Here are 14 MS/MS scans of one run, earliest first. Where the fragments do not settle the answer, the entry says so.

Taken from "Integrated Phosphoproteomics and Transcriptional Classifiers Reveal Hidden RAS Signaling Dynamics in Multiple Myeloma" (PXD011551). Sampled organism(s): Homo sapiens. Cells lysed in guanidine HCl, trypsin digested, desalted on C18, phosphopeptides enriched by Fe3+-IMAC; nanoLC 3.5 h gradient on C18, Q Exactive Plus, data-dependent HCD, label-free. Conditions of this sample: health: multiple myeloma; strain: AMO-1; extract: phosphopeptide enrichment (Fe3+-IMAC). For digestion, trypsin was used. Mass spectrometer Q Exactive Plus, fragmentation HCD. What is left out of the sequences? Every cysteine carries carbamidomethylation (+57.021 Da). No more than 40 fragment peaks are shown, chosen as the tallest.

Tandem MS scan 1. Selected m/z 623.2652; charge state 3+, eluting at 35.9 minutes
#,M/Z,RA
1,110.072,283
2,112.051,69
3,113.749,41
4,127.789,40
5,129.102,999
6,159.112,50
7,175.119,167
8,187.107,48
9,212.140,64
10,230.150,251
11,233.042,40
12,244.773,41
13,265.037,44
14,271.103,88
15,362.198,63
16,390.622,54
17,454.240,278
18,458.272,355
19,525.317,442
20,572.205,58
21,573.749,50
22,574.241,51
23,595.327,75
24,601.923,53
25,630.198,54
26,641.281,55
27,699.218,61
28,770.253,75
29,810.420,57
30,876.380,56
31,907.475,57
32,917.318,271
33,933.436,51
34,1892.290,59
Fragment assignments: [(110.072, "H immonium"), (175.119, "y1"), (362.198, "y7^2+"), (454.240, "y9^2+"), (458.272, "y4"), (595.327, "y5"), (810.420, "y8"), (907.475, "y9")]
ID: S[Phospho]SGRSGSM[Oxidation]DPSGAHPSVR (0.25); or SSGRS[Phospho]GSM[Oxidation]DPSGAHPSVR (0.20); or SSGRSGS[Phospho]M[Oxidation]DPSGAHPSVR (0.20); or SS[Phospho]GRSGSM[Oxidation]DPSGAHPSVR (0.15)

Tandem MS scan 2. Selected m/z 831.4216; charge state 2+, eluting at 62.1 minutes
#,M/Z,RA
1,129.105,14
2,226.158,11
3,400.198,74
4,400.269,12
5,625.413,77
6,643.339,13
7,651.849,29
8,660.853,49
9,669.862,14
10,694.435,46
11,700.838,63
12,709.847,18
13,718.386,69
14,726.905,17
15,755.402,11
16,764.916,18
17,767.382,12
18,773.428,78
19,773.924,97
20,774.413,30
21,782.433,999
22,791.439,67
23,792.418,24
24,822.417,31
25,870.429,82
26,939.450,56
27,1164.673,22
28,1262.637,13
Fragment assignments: [(400.198, "b4"), (400.269, "y3"), (625.413, "y5"), (660.853, "b12-H3PO4^2+"), (694.435, "y6-H3PO4"), (700.838, "b12-H2O^2+"), (709.847, "b12^2+"), (755.402, "b7"), (774.413, "y6-H2O"), (782.433, "precursor-H3PO4^2+"), (792.418, "y6"), (822.417, "precursor-H2O^2+"), (870.429, "b8"), (939.450, "b9-H3PO4"), (1164.673, "y10-H3PO4"), (1262.637, "y10")]
ID: RAGDLLEDS[Phospho]PKRPK (0.90)
Intensity explained: 78%; Cleavages seen: 6 of 13; Residues whose order the peaks leave open: R1-D4, L5-E7, P10-K11, P13-K14

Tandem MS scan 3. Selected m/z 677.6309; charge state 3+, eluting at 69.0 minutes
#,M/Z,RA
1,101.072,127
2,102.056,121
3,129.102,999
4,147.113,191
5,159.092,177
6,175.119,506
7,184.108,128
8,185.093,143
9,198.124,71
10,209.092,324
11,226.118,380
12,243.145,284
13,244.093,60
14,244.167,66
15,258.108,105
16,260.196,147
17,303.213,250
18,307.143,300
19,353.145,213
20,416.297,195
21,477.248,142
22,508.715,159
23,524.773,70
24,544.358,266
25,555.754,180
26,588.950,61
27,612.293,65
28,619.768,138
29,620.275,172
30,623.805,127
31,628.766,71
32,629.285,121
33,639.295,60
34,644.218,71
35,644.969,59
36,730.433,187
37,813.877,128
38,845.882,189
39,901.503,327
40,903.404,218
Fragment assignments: [(101.072, "Q immonium"), (102.056, "E immonium"), (159.092, "W immonium"), (175.119, "y1"), (226.118, "b2-NH3"), (243.145, "b2"), (303.213, "y2"), (416.297, "y3"), (524.773, "y8^2+"), (544.358, "y4"), (644.969, "precursor-H3PO4^3+"), (730.433, "y5"), (845.882, "y14-H3PO4^2+"), (901.503, "y7")]
ID: NKSNEDQS[Phospho]M[Oxidation]GNWQIKR (0.55); or NKS[Phospho]NEDQSM[Oxidation]GNWQIKR (0.45)

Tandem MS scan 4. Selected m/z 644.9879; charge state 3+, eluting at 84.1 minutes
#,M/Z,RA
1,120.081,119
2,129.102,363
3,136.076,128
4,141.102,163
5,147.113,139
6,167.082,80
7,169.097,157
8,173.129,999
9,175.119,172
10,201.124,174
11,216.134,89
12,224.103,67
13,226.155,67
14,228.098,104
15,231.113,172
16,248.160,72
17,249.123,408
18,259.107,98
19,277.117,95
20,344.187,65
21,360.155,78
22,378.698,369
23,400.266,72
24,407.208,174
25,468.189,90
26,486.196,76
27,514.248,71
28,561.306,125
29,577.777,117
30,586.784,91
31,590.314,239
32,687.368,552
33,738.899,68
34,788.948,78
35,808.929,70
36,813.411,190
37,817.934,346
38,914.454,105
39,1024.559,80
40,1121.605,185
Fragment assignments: [(173.129, "a2"), (175.119, "y1"), (201.124, "b2"), (400.266, "y3"), (561.306, "y10^2+"), (738.899, "y14-H3PO4^2+"), (817.934, "y16-H3PO4^2+"), (914.454, "y17-H2O^2+"), (1024.559, "y9"), (1121.605, "y10")]
ID: SISASKAS[Phospho]PPGDLQNPKR (0.65); or SISAS[Phospho]KASPPGDLQNPKR (0.25)

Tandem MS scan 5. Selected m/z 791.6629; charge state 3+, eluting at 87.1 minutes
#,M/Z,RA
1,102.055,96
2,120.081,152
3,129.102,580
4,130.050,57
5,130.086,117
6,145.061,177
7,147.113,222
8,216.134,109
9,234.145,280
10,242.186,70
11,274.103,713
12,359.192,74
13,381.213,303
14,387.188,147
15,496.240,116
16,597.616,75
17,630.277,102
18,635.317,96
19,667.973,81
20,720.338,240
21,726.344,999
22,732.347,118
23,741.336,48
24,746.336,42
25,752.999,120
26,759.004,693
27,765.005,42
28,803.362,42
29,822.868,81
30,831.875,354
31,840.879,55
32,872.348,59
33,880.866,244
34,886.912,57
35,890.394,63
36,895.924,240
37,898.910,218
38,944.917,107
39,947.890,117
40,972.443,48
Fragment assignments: [(102.055, "E immonium"), (120.081, "F immonium"), (129.102, "y1-H2O"), (130.086, "y1-NH3"), (145.061, "b2"), (147.113, "y1"), (216.134, "y2-H2O"), (234.145, "y2"), (242.186, "IK internal"), (274.103, "b3"), (359.192, "a4"), (381.213, "y3"), (387.188, "b4"), (496.240, "y4"), (726.344, "b8-NH3"), (759.004, "precursor-H3PO4^3+"), (880.866, "y17-H3PO4^2+"), (890.394, "b18-H3PO4^2+"), (944.917, "y18-H3PO4^2+")]
ID: SGEIKGNGSGGS[Phospho]RENS[Phospho]TVDFSK (0.25); or SGEIKGNGS[Phospho]GGSRENS[Phospho]TVDFSK (0.20); or SGEIKGNGSGGSRENS[Phospho]T[Phospho]VDFSK (0.15); or SGEIKGNGS[Phospho]GGS[Phospho]RENSTVDFSK (0.10)

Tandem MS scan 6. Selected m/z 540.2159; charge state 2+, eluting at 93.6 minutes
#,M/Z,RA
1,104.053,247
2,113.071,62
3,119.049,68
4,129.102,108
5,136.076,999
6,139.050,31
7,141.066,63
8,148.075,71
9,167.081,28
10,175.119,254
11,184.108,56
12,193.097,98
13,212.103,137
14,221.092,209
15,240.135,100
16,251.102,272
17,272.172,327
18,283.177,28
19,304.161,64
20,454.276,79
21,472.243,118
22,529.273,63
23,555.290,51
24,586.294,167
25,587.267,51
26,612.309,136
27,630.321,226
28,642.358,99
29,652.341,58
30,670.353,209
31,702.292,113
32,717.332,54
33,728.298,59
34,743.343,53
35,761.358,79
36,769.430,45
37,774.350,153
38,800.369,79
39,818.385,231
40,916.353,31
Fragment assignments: [(104.053, "M immonium"), (136.076, "Y immonium"), (175.119, "y1"), (193.097, "a2"), (221.092, "b2"), (304.161, "y2"), (630.321, "y6-H3PO4"), (728.298, "y6"), (761.358, "y7-H3PO4"), (818.385, "y8-H3PO4"), (916.353, "y8")]
ID: YGMGTS[Phospho]VER (0.85); or YGMGT[Phospho]SVER (0.10)
Intensity explained: 46%; Cleavages seen: 5 of 8; Residues whose order the peaks leave open: G4-V7

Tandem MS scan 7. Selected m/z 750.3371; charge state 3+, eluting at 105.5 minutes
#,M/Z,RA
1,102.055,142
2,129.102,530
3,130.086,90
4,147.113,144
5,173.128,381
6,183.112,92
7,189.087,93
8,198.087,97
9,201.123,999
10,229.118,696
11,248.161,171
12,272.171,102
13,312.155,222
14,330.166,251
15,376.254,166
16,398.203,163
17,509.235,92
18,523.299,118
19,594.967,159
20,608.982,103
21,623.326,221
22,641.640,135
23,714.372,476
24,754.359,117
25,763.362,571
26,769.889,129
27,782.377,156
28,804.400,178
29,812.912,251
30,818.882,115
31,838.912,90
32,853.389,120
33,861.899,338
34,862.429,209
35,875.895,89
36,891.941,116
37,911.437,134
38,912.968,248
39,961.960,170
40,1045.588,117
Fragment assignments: [(102.055, "E immonium"), (129.102, "y1-H2O"), (130.086, "y1-NH3"), (147.113, "y1"), (201.123, "a2"), (229.118, "b2"), (248.161, "y2"), (312.155, "b3-H2O"), (330.166, "b3"), (376.254, "y3"), (523.299, "y9^2+"), (714.372, "y13-H3PO4^2+"), (754.359, "y13-H2O^2+"), (763.362, "y13^2+"), (818.882, "y14-NH3^2+"), (861.899, "y15-H3PO4^2+"), (911.437, "y16-H3PO4^2+"), (961.960, "y17-H3PO4^2+"), (1045.588, "y9")]
ID: VETVS[Phospho]QPSES[Phospho]PKDTIDKTK (0.75); or VETVS[Phospho]QPS[Phospho]ESPKDTIDKTK (0.15)

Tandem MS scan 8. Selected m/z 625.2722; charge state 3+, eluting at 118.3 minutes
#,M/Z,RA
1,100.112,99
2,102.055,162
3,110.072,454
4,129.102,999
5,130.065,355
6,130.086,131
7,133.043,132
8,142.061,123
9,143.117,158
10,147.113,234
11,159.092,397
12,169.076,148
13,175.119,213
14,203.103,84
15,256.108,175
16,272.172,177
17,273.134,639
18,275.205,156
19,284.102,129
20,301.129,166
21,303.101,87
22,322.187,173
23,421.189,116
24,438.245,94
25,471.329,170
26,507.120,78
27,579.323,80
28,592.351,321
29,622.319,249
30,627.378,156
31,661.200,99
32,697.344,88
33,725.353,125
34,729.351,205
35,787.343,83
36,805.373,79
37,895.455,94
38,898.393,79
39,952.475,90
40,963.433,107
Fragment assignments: [(102.055, "E immonium"), (129.102, "y1-H2O"), (130.086, "y1-NH3"), (147.113, "y1"), (159.092, "W immonium"), (273.134, "a2"), (275.205, "y2"), (284.102, "b2-NH3"), (301.129, "b2"), (471.329, "y4"), (627.378, "y6-H3PO4"), (725.353, "y6"), (787.343, "y14^2+"), (895.455, "y8"), (952.475, "y9")]
ID: NWTEDM[Oxidation]EGGISS[Phospho]PVKK (0.75); or NWTEDM[Oxidation]EGGIS[Phospho]SPVKK (0.15)

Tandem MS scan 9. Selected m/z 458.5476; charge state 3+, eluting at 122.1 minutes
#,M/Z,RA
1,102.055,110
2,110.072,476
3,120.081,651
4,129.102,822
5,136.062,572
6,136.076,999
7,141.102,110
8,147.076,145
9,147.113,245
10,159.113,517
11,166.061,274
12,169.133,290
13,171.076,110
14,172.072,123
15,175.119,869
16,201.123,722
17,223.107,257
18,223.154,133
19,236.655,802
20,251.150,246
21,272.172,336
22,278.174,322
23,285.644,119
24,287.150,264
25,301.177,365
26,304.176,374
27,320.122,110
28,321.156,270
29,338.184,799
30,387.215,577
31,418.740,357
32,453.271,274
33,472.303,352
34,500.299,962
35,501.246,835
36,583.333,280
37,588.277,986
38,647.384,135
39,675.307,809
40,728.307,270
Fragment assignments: [(120.081, "F immonium"), (136.076, "Y immonium"), (175.119, "y1"), (287.150, "b2-NH3"), (301.177, "b5-H3PO4^2+"), (304.176, "b2"), (321.156, "y2-NH3"), (338.184, "y2"), (387.215, "b3-H3PO4"), (500.299, "b4-H3PO4"), (501.246, "y3"), (588.277, "y4"), (675.307, "y5")]
ID: FRT[Phospho]ITSSYYR (0.90); or FRTIT[Phospho]SSYYR (0.10)
Intensity explained: 51%; Cleavages seen: 6 of 9; Residues whose order the peaks leave open: F1-R2, T3-T5

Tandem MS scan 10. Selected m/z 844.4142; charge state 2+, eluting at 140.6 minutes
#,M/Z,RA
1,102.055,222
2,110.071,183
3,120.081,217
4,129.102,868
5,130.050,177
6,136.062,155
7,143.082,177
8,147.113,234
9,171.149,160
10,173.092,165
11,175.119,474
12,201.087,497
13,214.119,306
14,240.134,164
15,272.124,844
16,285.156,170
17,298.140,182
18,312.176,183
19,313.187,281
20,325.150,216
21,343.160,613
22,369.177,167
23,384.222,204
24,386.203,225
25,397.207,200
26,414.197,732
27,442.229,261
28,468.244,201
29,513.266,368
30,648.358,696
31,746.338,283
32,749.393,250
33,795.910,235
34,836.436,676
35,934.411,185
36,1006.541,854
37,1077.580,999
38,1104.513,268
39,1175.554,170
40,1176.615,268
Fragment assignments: [(102.055, "E immonium"), (110.071, "H immonium"), (143.082, "AA internal"), (173.092, "a2"), (175.119, "y1"), (201.087, "b2"), (214.119, "AAA internal"), (272.124, "b3"), (312.176, "y2"), (313.187, "AAAV internal"), (325.150, "b4-H2O"), (343.160, "b4"), (386.203, "a5"), (414.197, "b5"), (513.266, "b6"), (648.358, "y6-H3PO4"), (746.338, "y6"), (836.436, "y8-H3PO4"), (934.411, "y8"), (1006.541, "y10-H3PO4"), (1077.580, "y11-H3PO4"), (1104.513, "y10"), (1175.554, "y11")]
ID: AEAAAVAGLSTPGS[Phospho]LHR (0.98)
Intensity explained: 70%; Cleavages seen: 10 of 16; Residues whose order the peaks leave open: A1-E2, G8-L9, S10-T11, P12-L15

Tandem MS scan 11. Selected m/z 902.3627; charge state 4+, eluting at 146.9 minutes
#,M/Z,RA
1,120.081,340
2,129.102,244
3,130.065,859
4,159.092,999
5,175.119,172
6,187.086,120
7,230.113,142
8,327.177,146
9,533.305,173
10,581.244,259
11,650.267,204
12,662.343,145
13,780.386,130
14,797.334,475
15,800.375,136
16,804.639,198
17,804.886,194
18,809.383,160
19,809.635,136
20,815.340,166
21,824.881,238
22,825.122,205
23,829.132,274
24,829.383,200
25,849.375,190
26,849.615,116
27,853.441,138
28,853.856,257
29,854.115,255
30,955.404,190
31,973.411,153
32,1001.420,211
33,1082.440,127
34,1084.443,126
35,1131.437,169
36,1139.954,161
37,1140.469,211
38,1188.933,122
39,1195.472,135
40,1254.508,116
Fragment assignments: [(120.081, "F immonium"), (129.102, "y1-H2O"), (159.092, "W immonium"), (230.113, "TQ internal"), (327.177, "b3-H3PO4"), (533.305, "y5"), (581.244, "b5"), (650.267, "b6-H2O"), (662.343, "y6"), (797.334, "b7-H2O"), (815.340, "b7"), (1001.420, "b8"), (1082.440, "y19-H3PO4^2+"), (1084.443, "b9-H2O"), (1131.437, "y19^2+"), (1139.954, "y20-H3PO4^2+"), (1188.933, "y20^2+"), (1254.508, "y22-H3PO4^2+")]
ID: RS[Phospho]TGVSFWTQDSDENEQEQQS[Phospho]DTEEGSNKK (0.35); or RS[Phospho]TGVSFWTQDSDENEQEQQSDT[Phospho]EEGSNKK (0.15); or RST[Phospho]GVSFWTQDSDENEQEQQS[Phospho]DTEEGSNKK (0.15); or RS[Phospho]TGVSFWTQDS[Phospho]DENEQEQQSDTEEGSNKK (0.15)

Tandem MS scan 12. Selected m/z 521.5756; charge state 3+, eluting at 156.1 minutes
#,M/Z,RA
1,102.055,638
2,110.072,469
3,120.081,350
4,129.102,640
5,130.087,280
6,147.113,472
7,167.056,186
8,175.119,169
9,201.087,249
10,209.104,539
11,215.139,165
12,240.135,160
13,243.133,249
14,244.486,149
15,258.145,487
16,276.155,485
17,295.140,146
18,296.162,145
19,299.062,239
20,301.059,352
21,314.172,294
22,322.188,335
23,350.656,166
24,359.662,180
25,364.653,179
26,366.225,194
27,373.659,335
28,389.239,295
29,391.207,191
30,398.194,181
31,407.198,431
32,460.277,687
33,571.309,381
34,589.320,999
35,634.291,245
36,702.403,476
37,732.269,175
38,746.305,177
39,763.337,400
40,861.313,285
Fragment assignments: [(102.055, "E immonium"), (110.072, "H immonium"), (129.102, "y1-H2O"), (130.087, "y1-NH3"), (147.113, "y1"), (201.087, "EA internal"), (209.104, "b2"), (215.139, "EL-CO internal"), (243.133, "EL internal"), (258.145, "y2-H2O"), (276.155, "y2"), (296.162, "LEA-H2O internal"), (314.172, "LEA internal"), (322.188, "b3"), (389.239, "y3"), (391.207, "b4-H3PO4"), (460.277, "y4"), (571.309, "y5-H2O"), (589.320, "y5"), (634.291, "b6-H3PO4"), (702.403, "y6"), (732.269, "b6"), (763.337, "b7-H3PO4"), (861.313, "b7")]
ID: AHLS[Phospho]ENELEALEK (0.99)
Intensity explained: 73%; Cleavages seen: 9 of 12; Residues whose order the peaks leave open: A1-H2, S4-N6

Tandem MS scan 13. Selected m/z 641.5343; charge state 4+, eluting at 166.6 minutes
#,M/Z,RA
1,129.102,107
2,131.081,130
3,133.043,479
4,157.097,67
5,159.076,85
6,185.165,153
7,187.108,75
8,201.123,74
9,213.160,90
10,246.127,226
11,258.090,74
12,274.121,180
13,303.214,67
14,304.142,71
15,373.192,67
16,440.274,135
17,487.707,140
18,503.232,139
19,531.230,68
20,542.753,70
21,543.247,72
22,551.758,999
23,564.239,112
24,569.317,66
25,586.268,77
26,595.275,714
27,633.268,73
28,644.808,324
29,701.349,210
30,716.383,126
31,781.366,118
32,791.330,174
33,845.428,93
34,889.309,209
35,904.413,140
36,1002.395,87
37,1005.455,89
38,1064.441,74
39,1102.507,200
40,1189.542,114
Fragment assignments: [(129.102, "y1-H2O"), (131.081, "a2"), (133.043, "C(cam) immonium"), (159.076, "b2"), (185.165, "LV-CO internal"), (187.108, "VS internal"), (213.160, "LV internal"), (246.127, "LC-CO internal"), (258.090, "PC internal"), (274.121, "LC internal"), (303.214, "y2"), (373.192, "CLV internal"), (440.274, "y3"), (503.232, "y7^2+"), (542.753, "y8-H2O^2+"), (543.247, "y8-NH3^2+"), (551.758, "y8^2+"), (564.239, "PHDVD internal"), (569.317, "y4"), (586.268, "y9-H2O^2+"), (595.275, "y9^2+"), (644.808, "y10^2+"), (701.349, "y11^2+"), (716.383, "y5"), (781.366, "y12^2+"), (791.330, "b8-H3PO4"), (845.428, "y6"), (889.309, "b8"), (904.413, "b9-H3PO4"), (1002.395, "b9"), (1005.455, "y7"), (1064.441, "b10-H3PO4"), (1102.507, "y8"), (1189.542, "y9")]
ID: SAS[Phospho]PHDVDLCLVSPCEFEHRK (0.95)
Intensity explained: 92%; Cleavages seen: 13 of 20; Residues whose order the peaks leave open: S1-A2, S3-D8, R20-K21

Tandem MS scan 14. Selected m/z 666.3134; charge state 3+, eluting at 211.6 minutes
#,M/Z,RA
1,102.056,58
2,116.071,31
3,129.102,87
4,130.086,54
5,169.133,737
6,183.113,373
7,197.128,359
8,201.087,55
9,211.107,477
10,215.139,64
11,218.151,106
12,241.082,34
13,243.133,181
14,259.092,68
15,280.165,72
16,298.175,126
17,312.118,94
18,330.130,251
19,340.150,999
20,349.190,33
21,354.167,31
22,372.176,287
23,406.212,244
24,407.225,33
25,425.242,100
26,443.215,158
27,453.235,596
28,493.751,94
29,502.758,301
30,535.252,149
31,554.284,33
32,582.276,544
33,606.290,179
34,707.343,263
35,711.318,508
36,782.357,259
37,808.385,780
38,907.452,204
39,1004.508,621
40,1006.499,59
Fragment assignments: [(102.056, "E immonium"), (129.102, "y1-H2O"), (130.086, "y1-NH3"), (169.133, "PV-CO internal"), (197.128, "PV internal"), (201.087, "EA internal"), (211.107, "b2-H3PO4"), (215.139, "EL-CO internal"), (218.151, "y2"), (241.082, "EE-H2O internal"), (243.133, "EL internal"), (259.092, "EE internal"), (280.165, "PVT-H2O internal"), (298.175, "PVT internal"), (312.118, "EEA-H2O internal"), (330.130, "EEA internal"), (340.150, "b3-H3PO4"), (349.190, "y3"), (354.167, "y7^2+"), (372.176, "ELE internal"), (406.212, "y4"), (443.215, "LEEA internal"), (453.235, "b4-H3PO4"), (493.751, "y10-H2O^2+"), (502.758, "y10^2+"), (535.252, "y5"), (582.276, "b5-H3PO4"), (606.290, "y6"), (707.343, "y7"), (711.318, "b6-H3PO4"), (782.357, "b7-H3PO4"), (808.385, "y8"), (907.452, "y9"), (1004.508, "y10")]
ID: [Acetyl]-S[Phospho]VELEEALPVTTAEGMAK (0.99)
Intensity explained: 94%; Cleavages seen: 9 of 17; Residues whose order the peaks leave open: S1-L8, A17-K18